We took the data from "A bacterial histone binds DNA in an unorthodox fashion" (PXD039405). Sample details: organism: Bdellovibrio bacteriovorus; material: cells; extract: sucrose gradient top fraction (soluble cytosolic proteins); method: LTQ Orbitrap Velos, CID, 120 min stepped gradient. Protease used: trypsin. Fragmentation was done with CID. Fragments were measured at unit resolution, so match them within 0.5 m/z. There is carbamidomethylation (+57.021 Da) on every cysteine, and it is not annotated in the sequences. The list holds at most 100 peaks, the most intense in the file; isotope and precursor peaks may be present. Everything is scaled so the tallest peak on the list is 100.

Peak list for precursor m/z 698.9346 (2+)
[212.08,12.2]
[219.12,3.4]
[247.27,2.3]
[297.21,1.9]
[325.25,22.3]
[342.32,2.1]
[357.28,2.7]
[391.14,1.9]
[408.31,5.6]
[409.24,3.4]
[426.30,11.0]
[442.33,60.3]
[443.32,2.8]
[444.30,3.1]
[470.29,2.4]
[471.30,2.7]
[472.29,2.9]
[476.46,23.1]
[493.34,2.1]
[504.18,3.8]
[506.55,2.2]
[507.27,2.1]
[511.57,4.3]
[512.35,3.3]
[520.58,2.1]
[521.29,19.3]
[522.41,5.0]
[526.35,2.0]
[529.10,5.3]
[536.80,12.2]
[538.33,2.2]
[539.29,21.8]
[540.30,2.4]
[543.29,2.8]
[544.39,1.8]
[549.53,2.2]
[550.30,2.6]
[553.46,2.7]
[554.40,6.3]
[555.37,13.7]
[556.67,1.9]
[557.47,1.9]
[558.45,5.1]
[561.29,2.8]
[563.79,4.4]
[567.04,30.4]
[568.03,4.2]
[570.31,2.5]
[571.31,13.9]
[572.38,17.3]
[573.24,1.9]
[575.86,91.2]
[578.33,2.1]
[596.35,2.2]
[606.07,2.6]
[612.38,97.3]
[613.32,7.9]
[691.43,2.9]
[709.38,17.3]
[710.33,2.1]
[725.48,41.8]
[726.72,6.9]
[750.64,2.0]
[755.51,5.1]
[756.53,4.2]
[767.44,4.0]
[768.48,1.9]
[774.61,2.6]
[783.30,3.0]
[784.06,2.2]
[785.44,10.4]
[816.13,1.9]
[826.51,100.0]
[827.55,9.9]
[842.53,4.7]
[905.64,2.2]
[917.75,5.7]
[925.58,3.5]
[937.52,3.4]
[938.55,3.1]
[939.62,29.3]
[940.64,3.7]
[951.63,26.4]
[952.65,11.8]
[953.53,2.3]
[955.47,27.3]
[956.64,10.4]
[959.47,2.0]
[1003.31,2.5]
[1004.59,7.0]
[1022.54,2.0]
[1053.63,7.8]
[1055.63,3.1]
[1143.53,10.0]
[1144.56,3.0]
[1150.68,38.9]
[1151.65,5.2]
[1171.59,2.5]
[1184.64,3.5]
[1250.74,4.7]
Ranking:
1) FVPNITIGIPVVK (prob. 0.99)
Modifications: none; Elemental formula: C68H113N15O16; Theoretical neutral mass: 1395.8490 Da; Mass error: +4.1 ppm; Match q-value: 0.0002; Source protein: Ribulose-phosphate 3-epimerase (rpe, A0A1Z3N6J6); Observed mass: 1395.855 Da
Fragment annotation: 219.12: a2, 247.27: b2, 442.33: y4, 443.32: y4+i, 470.29: y9^2, 538.33: y5-NH3, 543.29: a5, 554.40: b5-NH3, 555.37: y5, 567.04: y11-H2O^2, 571.31: b5, 575.86: y11^2, 612.38: y6, 613.32: y6+i, 725.48: y7, 767.44: b7-H2O, 785.44: b7, 826.51: y8, 827.55: y8+i, 842.53: b8, 937.52: b9-H2O, 939.62: y9, 940.64: y9+i, 955.47: b9, 956.64: b9+i, 1053.63: y10, 1150.68: y11, 1250.74: b12